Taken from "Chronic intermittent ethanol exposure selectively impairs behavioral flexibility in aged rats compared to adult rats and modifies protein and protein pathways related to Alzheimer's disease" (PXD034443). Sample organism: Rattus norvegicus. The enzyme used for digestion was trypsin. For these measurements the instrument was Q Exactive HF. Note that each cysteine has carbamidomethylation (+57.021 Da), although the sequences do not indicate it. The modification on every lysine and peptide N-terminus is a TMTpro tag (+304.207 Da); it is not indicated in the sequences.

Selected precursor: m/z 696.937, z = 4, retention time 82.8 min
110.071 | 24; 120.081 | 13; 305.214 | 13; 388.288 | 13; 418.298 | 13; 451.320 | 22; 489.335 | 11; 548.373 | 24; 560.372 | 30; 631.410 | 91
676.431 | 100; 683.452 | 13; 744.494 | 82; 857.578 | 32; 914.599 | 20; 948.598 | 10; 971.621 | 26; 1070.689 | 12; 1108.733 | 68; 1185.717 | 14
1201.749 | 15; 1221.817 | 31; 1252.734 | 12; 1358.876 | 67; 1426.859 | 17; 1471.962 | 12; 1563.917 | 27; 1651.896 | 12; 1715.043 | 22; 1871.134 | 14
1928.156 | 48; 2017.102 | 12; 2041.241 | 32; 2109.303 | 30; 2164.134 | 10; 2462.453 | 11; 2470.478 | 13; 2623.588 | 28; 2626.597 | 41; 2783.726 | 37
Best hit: LAAAILGGVDQIHIKPGAK
Match confidence: 0.99
Theoretical neutral mass: 2783.7207 Da
Intensity explained: 78%
Organism: Rattus norvegicus
Fragment matches: 110.071 immonium H | 305.214 whole tag | 418.298 b1 | 451.320 y1 | 489.335 b2 | 560.372 b3 | 631.410 b4 | 676.431 y4 | 683.452 internal-HIK | 744.494 b5 | 857.578 b6 | 914.599 b7 | 971.621 b8 | 1070.689 b9 | 1108.733 y5 | 1185.717 b10 | 1221.817 y6 | 1358.876 y7 | 1426.859 b12 | 1471.962 y8 | 1563.917 b13 | 1715.043 y10 | 1871.134 y12 | 1928.156 y13 | 2041.241 y14 | 2109.303 b15